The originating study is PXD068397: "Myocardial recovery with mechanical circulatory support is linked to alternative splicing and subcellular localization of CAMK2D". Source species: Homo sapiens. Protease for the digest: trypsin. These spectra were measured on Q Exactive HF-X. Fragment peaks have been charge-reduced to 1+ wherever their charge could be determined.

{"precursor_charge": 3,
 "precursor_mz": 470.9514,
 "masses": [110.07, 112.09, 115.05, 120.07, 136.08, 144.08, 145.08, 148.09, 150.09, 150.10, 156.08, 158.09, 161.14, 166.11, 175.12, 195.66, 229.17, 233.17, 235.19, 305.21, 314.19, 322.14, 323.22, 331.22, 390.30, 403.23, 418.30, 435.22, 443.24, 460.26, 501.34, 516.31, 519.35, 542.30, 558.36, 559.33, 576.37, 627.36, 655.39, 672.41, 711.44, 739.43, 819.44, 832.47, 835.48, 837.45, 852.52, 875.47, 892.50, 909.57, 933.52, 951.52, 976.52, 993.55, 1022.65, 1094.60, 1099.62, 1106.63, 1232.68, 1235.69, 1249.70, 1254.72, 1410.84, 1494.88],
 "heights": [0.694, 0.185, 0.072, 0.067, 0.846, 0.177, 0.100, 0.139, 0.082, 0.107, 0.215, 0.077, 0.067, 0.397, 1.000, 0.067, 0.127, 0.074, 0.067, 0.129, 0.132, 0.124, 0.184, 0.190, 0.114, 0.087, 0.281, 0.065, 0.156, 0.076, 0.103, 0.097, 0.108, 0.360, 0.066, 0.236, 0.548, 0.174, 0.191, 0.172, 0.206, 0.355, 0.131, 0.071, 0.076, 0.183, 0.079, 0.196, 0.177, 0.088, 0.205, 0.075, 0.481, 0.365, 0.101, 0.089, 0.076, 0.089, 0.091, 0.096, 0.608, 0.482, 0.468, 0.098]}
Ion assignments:
175.12	y1
331.22	y2
166.11	y2 2+
460.26	y3
559.33	y4
672.41	y5
835.48	y6
892.50	y7
993.55	y8
418.30	b1
519.35	b2
576.37	b3
739.43	b4
852.52	b5
158.09	y1-NH3
314.19	y2-NH3
443.24	y3-NH3
542.30	y4-NH3
655.39	y5-NH3
875.47	y7-NH3
976.52	y8-NH3
501.34	b2-H2O
558.36	b3-H2O
390.30	a1
711.44	a4
1410.84	parent
322.14	internal TGY
435.22	internal TGYI
112.09	R-NH3 immonium
136.08	Y immonium
305.21	whole tag
Potential peptides:
1. [TMTpro]-ITGYIVERR [secure]
Modifications: a TMTpro tag on the N-terminus
Chemical formula: C57[13C]7H108N16[15N]2O17
Precursor mass error: +0.6 ppm
Explained intensity: 61%
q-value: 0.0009